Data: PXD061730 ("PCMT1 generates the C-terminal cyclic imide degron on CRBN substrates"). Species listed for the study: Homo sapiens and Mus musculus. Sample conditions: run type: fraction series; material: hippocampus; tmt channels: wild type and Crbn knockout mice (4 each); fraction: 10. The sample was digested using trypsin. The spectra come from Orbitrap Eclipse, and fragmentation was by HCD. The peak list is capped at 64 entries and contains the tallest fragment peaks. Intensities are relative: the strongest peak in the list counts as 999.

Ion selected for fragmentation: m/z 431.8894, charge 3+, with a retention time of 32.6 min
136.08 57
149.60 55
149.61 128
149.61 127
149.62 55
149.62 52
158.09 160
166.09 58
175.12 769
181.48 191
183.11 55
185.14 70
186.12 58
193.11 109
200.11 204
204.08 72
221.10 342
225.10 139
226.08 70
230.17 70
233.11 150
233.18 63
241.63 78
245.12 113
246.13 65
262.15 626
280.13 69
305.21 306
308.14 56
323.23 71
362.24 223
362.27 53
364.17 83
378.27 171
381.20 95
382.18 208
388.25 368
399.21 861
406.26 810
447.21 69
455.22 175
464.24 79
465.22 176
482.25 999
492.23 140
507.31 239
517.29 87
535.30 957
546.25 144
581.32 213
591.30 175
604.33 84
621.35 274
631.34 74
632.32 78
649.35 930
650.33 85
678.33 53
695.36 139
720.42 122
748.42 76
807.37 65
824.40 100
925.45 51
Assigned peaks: y1-NH3 (158.09), y1 (175.12), y3++ (200.11), int(HS) (225.10), y2-NH3 (245.12), y2 (262.15), tag ion (305.21), a1 (378.27), y3-H2O (381.20), y3-NH3 (382.18), y3 (399.21), b1 (406.26), y4-CH4SO (482.25), a2 (507.31), b2-H2O (517.29), b2 (535.30), y4 (546.25), y5-CH4SO (581.32), a3 (621.35), b3-H2O (631.34), b3-NH3 (632.32), b3 (649.35), y6-CH4SO (695.36), a4 (720.42), b4 (748.42), y7-CH4SO (824.40)
Proposed sequence: (tmtpro)-TENVM(ox)HSR
Probability correct: 0.99
Competing matches: none
Modifications: a TMTpro tag on the N-terminus and oxidation on M5 | Theoretical neutral mass: 1292.6468 Da | Bonds covered: 7 of 7 | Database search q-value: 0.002 | Protein match: G protein-regulated inducer of neurite outgrowth 1 (Gprin1, Q3UNH4) | Protein positions: 206-213